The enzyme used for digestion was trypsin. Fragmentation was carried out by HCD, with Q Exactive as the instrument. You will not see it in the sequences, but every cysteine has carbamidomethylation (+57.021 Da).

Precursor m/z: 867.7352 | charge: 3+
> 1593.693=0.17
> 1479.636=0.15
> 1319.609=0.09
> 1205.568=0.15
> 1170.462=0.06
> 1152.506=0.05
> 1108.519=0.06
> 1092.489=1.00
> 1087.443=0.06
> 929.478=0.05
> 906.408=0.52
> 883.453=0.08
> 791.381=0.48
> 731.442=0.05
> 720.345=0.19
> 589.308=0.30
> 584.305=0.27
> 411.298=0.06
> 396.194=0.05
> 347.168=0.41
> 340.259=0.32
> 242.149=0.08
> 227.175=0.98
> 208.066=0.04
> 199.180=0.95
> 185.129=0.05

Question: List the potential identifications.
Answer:
#1 LLLAGYDDFNCNIWDAMK(gg)GDR (0.99)

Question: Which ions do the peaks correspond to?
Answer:
185.13  internal LA
199.18  a2
227.18  b2
242.15  internal LAG
340.26  b3
347.17  y3
396.19  y6(2+)
411.30  b4
589.31  y4
720.35  y5
791.38  y6
906.41  y7
1087.44  y17-NH3(2+)
1092.49  y8
1205.57  y9
1319.61  y10
1479.64  y11
1593.69  y12

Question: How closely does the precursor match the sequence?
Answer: Compared with the calculated m/z (867.7335), the error amounts to +1.9 ppm.